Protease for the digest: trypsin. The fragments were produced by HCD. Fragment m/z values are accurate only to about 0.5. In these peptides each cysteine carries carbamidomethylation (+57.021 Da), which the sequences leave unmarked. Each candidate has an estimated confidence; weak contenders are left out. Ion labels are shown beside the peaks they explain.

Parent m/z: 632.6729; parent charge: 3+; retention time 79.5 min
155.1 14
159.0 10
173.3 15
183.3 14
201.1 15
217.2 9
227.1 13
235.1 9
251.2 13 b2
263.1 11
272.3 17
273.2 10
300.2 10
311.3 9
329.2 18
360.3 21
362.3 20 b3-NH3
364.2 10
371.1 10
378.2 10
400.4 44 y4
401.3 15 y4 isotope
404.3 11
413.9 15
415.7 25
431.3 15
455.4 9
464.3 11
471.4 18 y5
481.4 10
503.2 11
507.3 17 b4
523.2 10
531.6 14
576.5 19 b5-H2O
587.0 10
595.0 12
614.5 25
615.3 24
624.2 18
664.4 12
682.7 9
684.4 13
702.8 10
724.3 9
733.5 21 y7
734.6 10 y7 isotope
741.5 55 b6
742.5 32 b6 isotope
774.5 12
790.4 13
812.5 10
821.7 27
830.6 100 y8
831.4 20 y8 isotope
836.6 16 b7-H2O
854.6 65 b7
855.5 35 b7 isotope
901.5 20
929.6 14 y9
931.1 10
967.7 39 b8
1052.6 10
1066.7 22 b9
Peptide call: HLQQSM[+15.9949]ILVPFDAPGVK
Probability: 99%
Runners-up: none
Bond coverage: 9 of 16; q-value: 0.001; Source protein: Acyl-CoA dehydrogenase, putative (DR_A0196, Q9RYW0); Location: 198-214; Organism: Deinococcus radiodurans; Measured neutral mass: 1894.997 Da; Residues the ladder does not order: H1-L2, S5-M6, F11-D12, P14-K17